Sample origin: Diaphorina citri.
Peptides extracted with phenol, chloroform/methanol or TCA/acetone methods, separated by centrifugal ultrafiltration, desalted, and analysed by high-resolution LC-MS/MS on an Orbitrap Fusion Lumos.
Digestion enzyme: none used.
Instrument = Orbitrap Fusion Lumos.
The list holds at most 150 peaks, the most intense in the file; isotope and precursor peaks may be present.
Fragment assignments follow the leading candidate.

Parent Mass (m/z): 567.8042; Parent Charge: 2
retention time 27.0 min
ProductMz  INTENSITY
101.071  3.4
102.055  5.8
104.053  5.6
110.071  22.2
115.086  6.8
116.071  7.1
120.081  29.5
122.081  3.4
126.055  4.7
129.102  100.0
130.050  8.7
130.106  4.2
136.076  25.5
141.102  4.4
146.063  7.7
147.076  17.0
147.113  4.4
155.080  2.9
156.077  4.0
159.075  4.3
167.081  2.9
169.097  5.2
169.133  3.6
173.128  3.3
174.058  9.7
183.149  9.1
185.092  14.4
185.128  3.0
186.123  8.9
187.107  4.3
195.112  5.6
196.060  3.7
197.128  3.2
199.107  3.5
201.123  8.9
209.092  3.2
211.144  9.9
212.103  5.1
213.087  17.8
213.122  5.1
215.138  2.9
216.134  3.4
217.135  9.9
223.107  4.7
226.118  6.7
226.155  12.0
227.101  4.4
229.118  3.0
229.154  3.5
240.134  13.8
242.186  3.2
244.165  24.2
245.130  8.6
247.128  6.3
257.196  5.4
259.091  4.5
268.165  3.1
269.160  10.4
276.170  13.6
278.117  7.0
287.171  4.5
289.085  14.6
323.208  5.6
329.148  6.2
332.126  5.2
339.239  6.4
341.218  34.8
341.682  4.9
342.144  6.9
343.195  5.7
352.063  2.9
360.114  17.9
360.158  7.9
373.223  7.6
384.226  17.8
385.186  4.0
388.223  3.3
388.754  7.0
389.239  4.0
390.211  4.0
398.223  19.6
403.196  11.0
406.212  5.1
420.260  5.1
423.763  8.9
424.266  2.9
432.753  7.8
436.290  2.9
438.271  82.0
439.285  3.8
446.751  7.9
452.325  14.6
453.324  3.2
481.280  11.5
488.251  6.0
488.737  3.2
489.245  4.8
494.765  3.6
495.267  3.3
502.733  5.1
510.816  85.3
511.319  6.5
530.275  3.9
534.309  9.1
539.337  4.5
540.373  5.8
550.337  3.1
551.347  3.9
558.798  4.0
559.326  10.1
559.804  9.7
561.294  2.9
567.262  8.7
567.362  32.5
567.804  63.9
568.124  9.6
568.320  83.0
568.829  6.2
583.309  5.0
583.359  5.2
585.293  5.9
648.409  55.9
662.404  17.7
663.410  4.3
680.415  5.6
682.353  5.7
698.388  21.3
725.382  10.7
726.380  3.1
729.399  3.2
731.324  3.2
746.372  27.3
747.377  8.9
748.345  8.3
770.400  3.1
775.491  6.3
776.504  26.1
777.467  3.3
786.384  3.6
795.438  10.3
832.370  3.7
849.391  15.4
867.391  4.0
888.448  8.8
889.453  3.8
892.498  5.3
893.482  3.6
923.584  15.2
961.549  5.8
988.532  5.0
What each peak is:
m/z 147.076: y1 +Q
m/z 278.117: y2 +M
m/z 406.212: y3 +K
m/z 534.309: y4 +K
m/z 662.404: y5 +K
m/z 775.491: y6 +I
m/z 423.763: y7++ +A
m/z 961.549: y8 +D
m/z 481.280: y8++
m/z 174.058: b1 +[+42.0106]-M
m/z 289.085: b2 +D
m/z 729.399: b6
m/z 988.532: b8 +KM
m/z 494.765: b8++
m/z 130.050: y1-NH3
m/z 146.063: a1
m/z 332.126: a3
m/z 558.798: parent-H2O++
m/z 567.804: parent++
m/z 101.071: immonium Q
m/z 104.053: immonium M
m/z 424.266: y7++ 13C
m/z 495.267: b8++ 13C
m/z 663.410: y5 13C
Best hit: [+42.0106]-MDAIKKKMQ (0.90)
Modifications: acetylation on the N-terminus; Molecular formula: C48H87N13O14S2; Error: +0.1 ppm; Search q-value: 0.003; Taxon: Diaphorina citri; Precursor neutral mass: 1133.594 Da; Order not fixed by the main ion series: none